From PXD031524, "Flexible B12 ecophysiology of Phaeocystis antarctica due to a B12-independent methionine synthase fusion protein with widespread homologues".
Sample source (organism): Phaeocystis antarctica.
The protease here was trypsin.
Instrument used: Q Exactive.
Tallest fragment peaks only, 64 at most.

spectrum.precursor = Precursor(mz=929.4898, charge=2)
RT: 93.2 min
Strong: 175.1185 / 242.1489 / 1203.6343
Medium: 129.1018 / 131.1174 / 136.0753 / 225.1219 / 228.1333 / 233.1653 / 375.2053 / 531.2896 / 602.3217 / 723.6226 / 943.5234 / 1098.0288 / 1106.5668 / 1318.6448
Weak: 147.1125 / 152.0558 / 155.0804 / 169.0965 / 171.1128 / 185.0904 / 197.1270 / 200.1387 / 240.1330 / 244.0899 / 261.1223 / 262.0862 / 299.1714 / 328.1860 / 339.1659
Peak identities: {"136.0753": "imm Y", "171.1128": "int. LG", "175.1185": "y1", "225.1219": "b2-NH3", "228.1333": "int. LGG", "242.1489": "b2", "244.0899": "int. QD", "261.1223": "int. PY", "299.1714": "int. QLG", "531.2896": "y4", "602.3217": "y10^2+", "943.5234": "y8", "1106.5668": "y9", "1203.6343": "y10", "1318.6448": "y11"}
Likeliest peptide: LQLGGADPYGLLELQDR, 90%
Mods: none; Molecular formula: C82H132N22O27; Bond coverage: 7 of 16; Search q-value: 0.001; Protein match: J domain-containing protein (PANT1444_LOCUS13592, A0A7S0EWR3); Taxon: Phaeocystis antarctica; Measured neutral mass: 1856.965 Da